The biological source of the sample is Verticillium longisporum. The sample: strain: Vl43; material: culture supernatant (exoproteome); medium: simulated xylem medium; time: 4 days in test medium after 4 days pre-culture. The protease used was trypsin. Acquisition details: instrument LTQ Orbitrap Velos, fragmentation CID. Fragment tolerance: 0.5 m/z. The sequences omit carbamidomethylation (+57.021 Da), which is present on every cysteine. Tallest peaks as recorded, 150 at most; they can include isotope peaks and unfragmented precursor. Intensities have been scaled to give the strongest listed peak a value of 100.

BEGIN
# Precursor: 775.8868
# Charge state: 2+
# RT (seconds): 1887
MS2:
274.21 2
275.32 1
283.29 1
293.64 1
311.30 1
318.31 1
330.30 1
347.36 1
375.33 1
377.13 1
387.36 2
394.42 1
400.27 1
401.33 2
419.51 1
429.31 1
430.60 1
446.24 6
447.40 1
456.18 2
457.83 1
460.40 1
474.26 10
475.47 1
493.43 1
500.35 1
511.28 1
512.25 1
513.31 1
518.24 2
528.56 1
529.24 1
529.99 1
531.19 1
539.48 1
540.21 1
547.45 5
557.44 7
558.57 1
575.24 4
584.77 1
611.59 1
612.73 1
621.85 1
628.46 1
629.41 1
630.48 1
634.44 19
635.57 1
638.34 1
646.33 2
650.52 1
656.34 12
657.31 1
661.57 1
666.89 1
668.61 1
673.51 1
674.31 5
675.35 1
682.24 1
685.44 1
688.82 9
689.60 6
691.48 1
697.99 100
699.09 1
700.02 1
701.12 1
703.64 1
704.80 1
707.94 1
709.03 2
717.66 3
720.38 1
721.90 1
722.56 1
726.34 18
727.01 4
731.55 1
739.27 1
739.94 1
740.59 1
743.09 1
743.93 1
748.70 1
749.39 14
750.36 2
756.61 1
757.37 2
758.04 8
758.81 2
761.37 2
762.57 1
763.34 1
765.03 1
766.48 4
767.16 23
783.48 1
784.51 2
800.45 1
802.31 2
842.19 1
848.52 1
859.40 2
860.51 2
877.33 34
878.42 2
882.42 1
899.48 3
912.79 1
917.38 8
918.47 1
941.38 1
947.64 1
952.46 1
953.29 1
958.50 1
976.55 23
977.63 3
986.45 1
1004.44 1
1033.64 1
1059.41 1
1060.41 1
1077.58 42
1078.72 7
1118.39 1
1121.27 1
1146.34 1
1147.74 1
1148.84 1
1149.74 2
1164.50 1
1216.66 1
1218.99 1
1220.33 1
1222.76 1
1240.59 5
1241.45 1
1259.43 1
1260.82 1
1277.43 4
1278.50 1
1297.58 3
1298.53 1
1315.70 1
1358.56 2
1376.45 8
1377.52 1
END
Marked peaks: y_5 (634.44); y_6 (749.39); y_7 (877.33); y_8 (976.55); y_9 (1077.58); y_10 (1240.59); y_11 (1297.58); y_12++ (697.99); y_13++ (726.34); b_5 (474.26); b_6 (575.24); b_7 (674.31); b_8 (802.31); b_9 (917.38); b_12 (1277.43); y_7-H2O (859.40); y_12-H2O++ (688.82); b_5-H2O (456.18); b_6-H2O (557.44); b_7-H2O (656.34); b_9-H2O (899.48); a_5 (446.24); a_7 (646.33); p-H2O++ (767.16); b_6-H2O isotope (558.57); y_5 isotope (635.57); b_7-H2O isotope (657.31); b_7 isotope (675.35); y_6 isotope (750.36); y_7 isotope (878.42); b_9 isotope (918.47); y_8 isotope (977.63); y_9 isotope (1078.72); y_10 isotope (1241.45); b_12 isotope (1278.50); y_11 isotope (1298.53)
Matches:
* VGPGYTVQDSCIVR, 99%
Modified residues: only the fixed ones | Precursor error: +2.0 ppm | Order taken from the database: S10-I12, V13-R14